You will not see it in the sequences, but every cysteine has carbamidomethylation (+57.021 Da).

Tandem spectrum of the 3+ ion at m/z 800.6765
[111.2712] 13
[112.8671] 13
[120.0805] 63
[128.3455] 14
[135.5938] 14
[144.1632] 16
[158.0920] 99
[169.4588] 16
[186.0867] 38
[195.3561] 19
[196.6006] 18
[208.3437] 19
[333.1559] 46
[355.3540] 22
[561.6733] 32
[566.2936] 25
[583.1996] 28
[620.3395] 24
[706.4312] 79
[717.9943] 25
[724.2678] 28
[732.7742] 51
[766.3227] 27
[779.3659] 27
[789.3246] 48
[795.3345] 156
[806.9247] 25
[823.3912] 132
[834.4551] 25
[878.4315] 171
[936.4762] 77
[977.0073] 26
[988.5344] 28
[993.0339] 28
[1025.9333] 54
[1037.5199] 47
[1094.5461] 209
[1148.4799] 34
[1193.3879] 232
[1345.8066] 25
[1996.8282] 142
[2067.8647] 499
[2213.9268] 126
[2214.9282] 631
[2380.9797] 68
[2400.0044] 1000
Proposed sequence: NAFACFDEEAIGTIQEDYLR and a calcium ion in place of two protons (+37.947 Da), position not fixed by the fragments
Posterior probability: 40%
Also possible: none in contention
Measured neutral mass: 2399.008 Da
What each peak is: 120.0805: imm. F; 158.0920: a2; 186.0867: b2; 333.1559: b3; 566.2936: y4; 823.3912: y6; 936.4762: y7; 1025.9333: y17-NH3^2+; 1037.5199: y8; 1094.5461: y9; 1193.3879: b10; 1996.8282: y16; 2067.8647: y17; 2214.9282: y18; 2400.0044: parent

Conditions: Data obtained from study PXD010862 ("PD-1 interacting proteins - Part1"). Sample source (organism): Mus musculus. The study identifies proteins interacting with the coinhibitory receptor PD-1 in primary mouse CD4+ effector T cells by affinity purification of endogenously Twin-Strep-tagged PD-1 followed by mass spectrometry. Cells from PD-1-OST knock-in mice and from wild-type control mice were left unstimulated or treated with pervanadate for 2, 5 or 15 min, in three independent biological replicates. Experimental condition: material: CD4+ effector T cells; extract: Strep-Tactin affinity purification of PD-1 complexes. The proteins were cleaved with trypsin. These spectra were measured on Orbitrap Fusion Lumos. These are deconvoluted peaks, so an ion of higher charge, the precursor included, can appear at its 1+ m/z.